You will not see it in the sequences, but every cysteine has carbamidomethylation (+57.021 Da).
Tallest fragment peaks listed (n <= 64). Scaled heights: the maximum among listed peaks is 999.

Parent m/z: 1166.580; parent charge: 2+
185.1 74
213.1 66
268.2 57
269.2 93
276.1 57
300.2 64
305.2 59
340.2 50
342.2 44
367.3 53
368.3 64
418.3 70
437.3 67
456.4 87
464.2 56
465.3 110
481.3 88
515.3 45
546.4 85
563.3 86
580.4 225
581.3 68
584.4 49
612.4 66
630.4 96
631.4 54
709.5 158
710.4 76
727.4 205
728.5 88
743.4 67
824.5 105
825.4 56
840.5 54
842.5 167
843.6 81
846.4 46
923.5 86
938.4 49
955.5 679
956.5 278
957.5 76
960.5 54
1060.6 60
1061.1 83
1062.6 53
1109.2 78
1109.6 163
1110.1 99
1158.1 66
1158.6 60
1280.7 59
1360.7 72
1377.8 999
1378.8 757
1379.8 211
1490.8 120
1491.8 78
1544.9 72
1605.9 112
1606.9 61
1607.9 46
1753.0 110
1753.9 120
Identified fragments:
* 185.1 = a2
* 213.1 = b2
* 305.2 = y3
* 367.3 = b4
* 418.3 = y4
* 464.2 = b5-NH3
* 481.3 = b5
* 546.4 = y5
* 563.3 = b6-NH3
* 580.4 = b6
* 581.3 = b6 M+1
* 612.4 = y11 2+
* 709.5 = y6
* 727.4 = b7
* 728.5 = b7 M+1
* 824.5 = y7 or b8-H2O
* 842.5 = b8
* 843.6 = b8 M+1
* 923.5 = y8
* 938.4 = b9-NH3
* 955.5 = b9
* 956.5 = b9 M+1
* 1060.6 = y20 2+
* 1109.2 = y21 2+
* 1109.6 = y10 or b11
* 1280.7 = y12
* 1360.7 = y13-NH3
* 1377.8 = y13
* 1378.8 = y13 M+1
* 1490.8 = y14
* 1605.9 = y15
* 1753.0 = y16
* 1753.9 = y16 M+1
Sequence: DPPGNVFDIPGNSVVDYQLSAK
P(correct): 0.99
PTMs: none
Matched intensity: 72%
Bonds covered: 15 of 21
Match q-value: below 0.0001
Precursor neutral mass: 2331.145 Da
Order taken from the database: P3-G4, N12-V14, V15-D16, S20-K22

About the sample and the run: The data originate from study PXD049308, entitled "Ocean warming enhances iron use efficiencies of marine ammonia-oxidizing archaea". The sample material stems from Nitrosopumilus maritimus SCM1. The sample: strain: SCM1; material: whole cells; medium: trace metal clean medium with 1 mM ammonia. Digest: trypsin. Recorded on Orbitrap Fusion. Fragment tolerance: 0.5 m/z.